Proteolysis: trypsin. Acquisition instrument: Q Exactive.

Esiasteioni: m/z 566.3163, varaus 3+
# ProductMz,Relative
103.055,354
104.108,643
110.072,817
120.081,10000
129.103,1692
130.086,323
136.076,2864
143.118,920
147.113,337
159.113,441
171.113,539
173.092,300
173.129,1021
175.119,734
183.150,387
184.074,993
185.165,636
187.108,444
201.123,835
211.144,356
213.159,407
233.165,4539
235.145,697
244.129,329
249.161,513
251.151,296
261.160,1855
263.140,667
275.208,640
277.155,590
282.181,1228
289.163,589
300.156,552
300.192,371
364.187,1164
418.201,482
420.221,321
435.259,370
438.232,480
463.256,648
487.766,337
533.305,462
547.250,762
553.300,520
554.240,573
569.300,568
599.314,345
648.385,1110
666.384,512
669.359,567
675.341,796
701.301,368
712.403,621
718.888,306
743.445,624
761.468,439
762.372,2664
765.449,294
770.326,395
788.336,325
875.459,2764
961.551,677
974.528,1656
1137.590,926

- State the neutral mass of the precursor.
  From (m/z − 1.00728) × 3 we get 1695.927 Da.

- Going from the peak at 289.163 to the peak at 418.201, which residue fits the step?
  The gap comes to 129.038. The residue that fits is glutamate (E), residue mass 129.043.

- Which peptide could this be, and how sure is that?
  FLVSLYVLSKEEGGR, 99%

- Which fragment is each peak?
  immonium F (120.081), immonium Y (136.076), int(VS-CO) (159.113), int(SL-CO) (173.129), y1 (175.119), int(LV-CO) (185.165), int(VS) (187.108), int(SL) (201.123), int(LV) (213.159), a2 (233.165), int(YV-CO) (235.145), int(LY-CO) (249.161), b2 (261.160), int(YV) (263.140), int(LY) (277.155), int(LVS-H2O) (282.181), y3 (289.163), int(LVS) (300.192), int(SLY) (364.187), y4 (418.201), y8^2 (438.232), int(VSLY) (463.256), y9^2 (487.766), y5 (547.250), y10^2 (569.300), y12^2 (669.359), y6 (675.341), y13^2 (718.888), y7 (762.372), y8 (875.459), y9 (974.528), y10 (1137.590)

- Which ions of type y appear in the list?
  y1, y3, y4, y5, y6, y7, y8, y9, y10, y12 and y13.